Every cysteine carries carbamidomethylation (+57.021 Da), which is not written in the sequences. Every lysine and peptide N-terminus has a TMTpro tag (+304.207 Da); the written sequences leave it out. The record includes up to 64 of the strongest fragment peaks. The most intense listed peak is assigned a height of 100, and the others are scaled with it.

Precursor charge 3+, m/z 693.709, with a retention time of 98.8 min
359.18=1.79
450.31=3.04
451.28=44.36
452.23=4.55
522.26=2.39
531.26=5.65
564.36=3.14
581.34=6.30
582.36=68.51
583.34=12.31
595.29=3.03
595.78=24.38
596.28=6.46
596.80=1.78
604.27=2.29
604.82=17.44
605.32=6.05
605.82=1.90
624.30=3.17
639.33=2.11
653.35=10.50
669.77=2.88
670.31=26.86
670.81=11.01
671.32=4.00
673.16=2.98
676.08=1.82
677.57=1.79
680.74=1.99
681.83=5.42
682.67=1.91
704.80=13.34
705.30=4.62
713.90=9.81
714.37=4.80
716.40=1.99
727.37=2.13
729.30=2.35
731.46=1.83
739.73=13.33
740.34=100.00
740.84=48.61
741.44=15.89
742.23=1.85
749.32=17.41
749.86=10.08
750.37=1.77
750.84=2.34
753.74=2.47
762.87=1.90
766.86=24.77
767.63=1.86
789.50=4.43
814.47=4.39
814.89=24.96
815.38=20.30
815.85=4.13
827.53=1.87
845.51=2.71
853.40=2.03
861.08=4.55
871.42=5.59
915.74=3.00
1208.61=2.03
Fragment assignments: 451.28 y1 | 582.36 y2 | 653.35 y3 | 740.34 y4 | 871.42 y5 | 681.83 y9^2 | 845.51 b5 | 531.26 b7^2 | 1208.61 b8 | 604.82 b8^2 | 670.31 b9^2 | 713.90 b10^2 | 749.32 b11^2 | 814.89 b12^2 | 564.36 y2-H2O | 853.40 y5-H2O | 522.26 b7-H2O^2 | 595.78 b8-H2O^2 | 704.80 b10-H2O^2 | 740.84 b11-H2O^2 | 452.23 y1 isotope | 583.34 y2 isotope
Proposed peptide: VVDVQDTFMSAMK
Probability: 99%
Modifications: only the fixed ones
Formula: C79[13C]14H153N17[15N]4O27S2
Intensity explained: 69%
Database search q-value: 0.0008
Observed mass: 2078.105 Da
Peptide ends: one end was not made by the enzyme
Order not fixed by the main ion series: V1-V4, D6-T7

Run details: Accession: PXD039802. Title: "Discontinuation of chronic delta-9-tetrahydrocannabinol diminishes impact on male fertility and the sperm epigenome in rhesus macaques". The biological material was derived from Macaca mulatta. Seminal fluid proteins digested on S-Trap micro with trypsin, labelled with TMTpro 18-plex in two plexes with pooled references; 2D reversed-phase fractionation (20 fractions), 140-min LC, Orbitrap Fusion SPS-MS3. Sample details: run type: fraction series; material: seminal fluid; mixed conditions: pre-THC, moderate THC, heavy THC and post-discontinuation samples plus pooled reference. The enzyme used for digestion was trypsin. The instrument used was Orbitrap Fusion. MS2 resolution: low (0.5 m/z tolerance).